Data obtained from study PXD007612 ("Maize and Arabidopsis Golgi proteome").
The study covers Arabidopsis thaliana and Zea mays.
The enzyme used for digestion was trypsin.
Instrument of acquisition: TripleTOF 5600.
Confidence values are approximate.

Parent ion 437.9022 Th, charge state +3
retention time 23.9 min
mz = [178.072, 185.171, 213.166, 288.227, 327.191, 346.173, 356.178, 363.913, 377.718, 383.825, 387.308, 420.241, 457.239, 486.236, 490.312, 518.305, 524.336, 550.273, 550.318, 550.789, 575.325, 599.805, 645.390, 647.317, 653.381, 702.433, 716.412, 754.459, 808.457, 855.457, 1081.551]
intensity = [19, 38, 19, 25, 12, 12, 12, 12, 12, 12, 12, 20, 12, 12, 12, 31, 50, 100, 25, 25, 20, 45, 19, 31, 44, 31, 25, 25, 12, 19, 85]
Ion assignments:
y9++	550.27
y9-H2O+	1081.55
y4+	524.34
y10++	599.81
y5+	653.38
a2+	185.17
b2+	213.17
y7+	855.46
y5++	327.19
y6++	377.72
b4+	457.24
Candidate: LVEDTTEHVLR
Assignment confidence: 99%
Runners-up: nothing close
Formula: C56H94N16O20
Precursor mass error: +1.3 ppm
Bond coverage: 6 of 10
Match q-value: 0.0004
Measured neutral mass: 1310.685 Da
Stretches of unproven order: E3-D4, H8-R11